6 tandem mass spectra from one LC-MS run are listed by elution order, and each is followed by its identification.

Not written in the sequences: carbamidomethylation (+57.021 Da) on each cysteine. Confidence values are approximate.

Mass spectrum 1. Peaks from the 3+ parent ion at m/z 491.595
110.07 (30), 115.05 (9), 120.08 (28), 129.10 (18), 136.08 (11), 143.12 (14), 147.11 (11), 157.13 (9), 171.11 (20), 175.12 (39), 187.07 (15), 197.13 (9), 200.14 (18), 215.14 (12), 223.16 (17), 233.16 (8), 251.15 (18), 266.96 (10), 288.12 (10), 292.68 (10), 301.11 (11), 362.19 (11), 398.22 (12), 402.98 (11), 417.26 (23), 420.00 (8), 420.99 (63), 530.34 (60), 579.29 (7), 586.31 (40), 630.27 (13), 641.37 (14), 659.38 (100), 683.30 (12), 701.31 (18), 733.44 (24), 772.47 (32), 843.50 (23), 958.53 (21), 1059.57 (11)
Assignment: LGGGETDALEIK(gg)R (99%)
Elemental formula: C61H105N19O23 | Monoisotopic mass: 1471.7631 Da
Assignments: 175.12 y1 +R, 417.26 y2 +K(gg), 530.34 y3 +I, 659.38 y4 +E, 772.47 y5 +L, 843.50 y6 +A, 958.53 y7 +D, 1059.57 y8 +T, 171.11 b2 +LG, 630.27 b7, 701.31 b8 +A, 641.37 y4-H2O, 683.30 b8-H2O, 143.12 a2, 200.14 a3, 115.05 internal-GG, 187.07 internal-GE, 288.12 internal-GET, 301.11 internal-GGGE

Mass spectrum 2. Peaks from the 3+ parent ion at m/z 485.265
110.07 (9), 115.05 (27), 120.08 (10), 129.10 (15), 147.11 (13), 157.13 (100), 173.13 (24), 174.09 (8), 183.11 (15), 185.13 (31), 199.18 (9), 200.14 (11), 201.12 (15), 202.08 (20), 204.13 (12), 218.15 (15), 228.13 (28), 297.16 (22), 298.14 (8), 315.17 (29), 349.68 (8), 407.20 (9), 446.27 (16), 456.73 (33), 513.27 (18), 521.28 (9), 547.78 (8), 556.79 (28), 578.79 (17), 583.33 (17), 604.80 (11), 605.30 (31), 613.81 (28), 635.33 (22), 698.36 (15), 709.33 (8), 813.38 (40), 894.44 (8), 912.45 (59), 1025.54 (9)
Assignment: ALLDSSHLYHVAK (90%)
Elemental formula: C66H104N18O19 | Monoisotopic mass: 1452.7725 Da
Assignments: 147.11 y1 +K, 218.15 y2 +A, 521.28 y9^2, 578.79 y10^2 +D, 635.33 y11^2 +L, 185.13 b2 +AL, 129.10 y1-H2O, 200.14 y2-H2O, 201.12 y2-NH3, 157.13 a2, 110.07 Imm-H

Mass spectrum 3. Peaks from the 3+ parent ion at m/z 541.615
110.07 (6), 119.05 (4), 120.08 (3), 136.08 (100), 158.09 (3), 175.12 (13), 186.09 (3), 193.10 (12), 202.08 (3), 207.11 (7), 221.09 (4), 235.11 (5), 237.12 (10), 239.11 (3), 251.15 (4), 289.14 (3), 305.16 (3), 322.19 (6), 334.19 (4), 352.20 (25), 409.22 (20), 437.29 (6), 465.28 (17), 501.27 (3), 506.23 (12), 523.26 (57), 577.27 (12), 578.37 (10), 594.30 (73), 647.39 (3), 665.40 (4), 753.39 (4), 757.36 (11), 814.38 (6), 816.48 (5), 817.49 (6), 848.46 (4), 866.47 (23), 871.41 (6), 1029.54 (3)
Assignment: LTHILSSGGYANSFR (99%)
Elemental formula: C72H111N21O22 | Monoisotopic mass: 1621.8213 Da
Assignments: 175.12 y1 +R, 322.19 y2 +F, 409.22 y3 +S, 523.26 y4 +N, 594.30 y5 +A, 757.36 y6 +Y, 814.38 y7 +G, 871.41 y8 +G, 352.20 b3 +LTH, 465.28 b4 +I, 578.37 b5 +L, 665.40 b6 +S, 866.47 b9 +SGG, 1029.54 b10 +Y, 158.09 y1-NH3, 305.16 y2-NH3, 506.23 y4-NH3, 577.27 y5-NH3, 289.14 y5-NH3^2, 334.19 b3-H2O, 647.39 b6-H2O, 848.46 b9-H2O, 437.29 a4, 186.09 internal-AN, 193.10 internal-GY-CO, 202.08 internal-NS, 207.11 internal-YA-CO, 221.09 internal-GY, 235.11 internal-YA, 239.11 internal-TH, 251.15 internal-HI, 110.07 Imm-H, 120.08 Imm-F, 136.08 Imm-Y

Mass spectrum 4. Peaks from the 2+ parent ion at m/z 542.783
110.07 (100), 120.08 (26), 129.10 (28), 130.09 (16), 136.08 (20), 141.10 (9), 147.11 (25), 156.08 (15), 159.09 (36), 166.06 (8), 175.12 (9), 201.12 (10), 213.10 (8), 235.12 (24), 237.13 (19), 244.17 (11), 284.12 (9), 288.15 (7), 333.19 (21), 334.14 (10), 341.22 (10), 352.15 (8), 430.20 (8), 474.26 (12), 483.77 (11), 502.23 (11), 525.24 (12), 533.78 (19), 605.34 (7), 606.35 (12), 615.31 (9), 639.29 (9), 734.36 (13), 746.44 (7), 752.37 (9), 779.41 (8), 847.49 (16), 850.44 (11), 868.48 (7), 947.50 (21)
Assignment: HPADFALWK (99%)
Elemental formula: C53H73N13O12 | Monoisotopic mass: 1083.5502 Da
Assignments: 147.11 y1 +K, 333.19 y2 +W, 779.41 y6, 850.44 y7 +A, 947.50 y8 +P, 474.26 y8^2, 235.12 b2 +HP, 639.29 b6, 752.37 b7 +L, 129.10 y1-H2O, 130.09 y1-NH3, 288.15 b3-H2O, 734.36 b7-H2O, 533.78 p-H2O^2, 284.12 internal-PAD, 334.14 internal-ADF, 502.23 internal-PADFA, 615.31 internal-PADFAL, 110.07 Imm-H, 120.08 Imm-F, 159.09 Imm-W

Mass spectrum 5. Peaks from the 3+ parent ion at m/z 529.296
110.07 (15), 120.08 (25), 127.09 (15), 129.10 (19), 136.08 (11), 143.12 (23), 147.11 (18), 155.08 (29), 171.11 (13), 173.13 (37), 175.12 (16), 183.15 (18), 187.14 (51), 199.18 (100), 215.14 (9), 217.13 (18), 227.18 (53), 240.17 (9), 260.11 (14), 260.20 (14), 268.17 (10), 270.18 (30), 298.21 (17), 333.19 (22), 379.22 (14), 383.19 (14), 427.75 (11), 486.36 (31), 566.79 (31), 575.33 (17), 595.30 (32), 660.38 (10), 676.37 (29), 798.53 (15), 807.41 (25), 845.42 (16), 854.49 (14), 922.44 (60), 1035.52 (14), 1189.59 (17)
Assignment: LLAVGPIDMTK(gg)GTR (99%)
Elemental formula: C68H120N20O21S | Monoisotopic mass: 1584.8658 Da
Assignments: 175.12 y1 +R, 333.19 y3 +GT, 575.33 y4 +K(gg), 676.37 y5 +T, 807.41 y6 +M, 922.44 y7 +D, 1035.52 y8 +I, 566.79 y9^2 +P, 1189.59 y10 +G, 595.30 y10^2, 227.18 b2 +LL, 298.21 b3 +A, 199.18 a2, 127.09 internal-GP-CO, 143.12 internal-AV-CO, 155.08 internal-GP, 171.11 internal-AV, 268.17 internal-GPI, 383.19 internal-GPID

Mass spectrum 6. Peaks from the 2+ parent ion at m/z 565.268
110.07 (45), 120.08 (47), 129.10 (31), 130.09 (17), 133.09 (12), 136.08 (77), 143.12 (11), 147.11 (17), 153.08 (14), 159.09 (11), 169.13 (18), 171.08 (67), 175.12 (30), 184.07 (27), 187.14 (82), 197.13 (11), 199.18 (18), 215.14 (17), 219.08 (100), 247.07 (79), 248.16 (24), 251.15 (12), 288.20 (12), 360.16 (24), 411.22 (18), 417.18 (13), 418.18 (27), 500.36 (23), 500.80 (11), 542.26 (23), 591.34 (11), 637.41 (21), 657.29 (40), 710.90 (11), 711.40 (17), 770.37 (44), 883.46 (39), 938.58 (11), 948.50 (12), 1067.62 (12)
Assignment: DMLIDMYTK (99%)
Elemental formula: C49H80N10O16S2 | Monoisotopic mass: 1128.5195 Da
Assignments: 147.11 y1 +K, 248.16 y2 +T, 411.22 y3 +Y, 542.26 y4 +M, 657.29 y5 +D, 770.37 y6 +I, 883.46 y7 +L, 247.07 b2 +DM, 360.16 b3 +L, 129.10 y1-H2O, 130.09 y1-NH3, 219.08 a2, 136.08 Imm-Y

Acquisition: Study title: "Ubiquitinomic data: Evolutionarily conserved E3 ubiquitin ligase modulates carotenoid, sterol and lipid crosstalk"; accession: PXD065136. Taxonomy: Phaffia rhodozyma. Experimental condition: strain: CBS 6938; genotype: wild type; material: cells; time: 12 h culture; extract: K-ε-GG ubiquitin remnant peptide enrichment. Digestion: trypsin. Tandem mass spectra were obtained on Q Exactive HF-X by means of HCD fragmentation.